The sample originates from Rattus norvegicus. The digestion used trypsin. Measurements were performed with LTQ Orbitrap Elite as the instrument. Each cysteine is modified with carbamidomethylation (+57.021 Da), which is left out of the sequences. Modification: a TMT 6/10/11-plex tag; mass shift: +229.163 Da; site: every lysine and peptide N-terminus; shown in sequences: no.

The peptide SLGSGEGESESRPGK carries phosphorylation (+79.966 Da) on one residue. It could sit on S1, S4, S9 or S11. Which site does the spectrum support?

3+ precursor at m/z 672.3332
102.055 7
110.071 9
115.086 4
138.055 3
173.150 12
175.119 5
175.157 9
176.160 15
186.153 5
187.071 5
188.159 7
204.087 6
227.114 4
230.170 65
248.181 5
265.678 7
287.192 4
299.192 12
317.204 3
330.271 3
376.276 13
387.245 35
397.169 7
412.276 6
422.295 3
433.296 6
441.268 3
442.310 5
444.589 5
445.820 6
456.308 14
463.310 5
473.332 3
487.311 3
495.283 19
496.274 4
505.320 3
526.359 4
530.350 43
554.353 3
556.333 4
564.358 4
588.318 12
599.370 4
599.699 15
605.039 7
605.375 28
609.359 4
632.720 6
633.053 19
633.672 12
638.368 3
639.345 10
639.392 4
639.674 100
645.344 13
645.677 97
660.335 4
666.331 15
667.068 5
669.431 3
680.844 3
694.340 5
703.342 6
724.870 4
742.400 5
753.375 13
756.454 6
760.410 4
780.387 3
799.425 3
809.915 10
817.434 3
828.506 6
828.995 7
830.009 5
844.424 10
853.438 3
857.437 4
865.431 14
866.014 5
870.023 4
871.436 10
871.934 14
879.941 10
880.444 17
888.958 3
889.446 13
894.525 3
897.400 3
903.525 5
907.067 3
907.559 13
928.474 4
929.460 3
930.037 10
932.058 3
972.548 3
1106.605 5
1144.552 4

The ions b1 at 397.169, y13++ at 753.375 and y14++ at 809.915 fit S1 and not S4. The observation of y7++ at 495.283, y9++ at 588.318 and y13++ at 753.375 is consistent with S1 and inconsistent with S9. Judged by y5++ at 387.245, y7++ at 495.283 and y13++ at 753.375, the fit is to S1 and not to S11. Modification site S1, peptide S[Phospho]LGSGEGESESRPGK.

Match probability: 90%
Close rivals: SLGS[Phospho]GEGESESRPGK (10%)
What each peak is (top candidate):
m/z 102.055: Imm-E
m/z 230.170: cleaved tag
m/z 265.678: y3++
m/z 376.276: y1
m/z 387.245: y5++
m/z 397.169: b1
m/z 412.276: b2-H3PO4
m/z 433.296: y2
m/z 495.283: y7++
m/z 530.350: y3
m/z 556.333: b4-H3PO4
m/z 588.318: y9++
m/z 639.674: precursor-H3PO4+++
m/z 666.331: precursor-H2O+++
m/z 669.431: y4-NH3
m/z 694.340: b12-H3PO4++
m/z 724.870: y12++
m/z 742.400: b6-H3PO4
m/z 753.375: y13++
m/z 756.454: y5-NH3
m/z 809.915: y14++
m/z 897.400: b7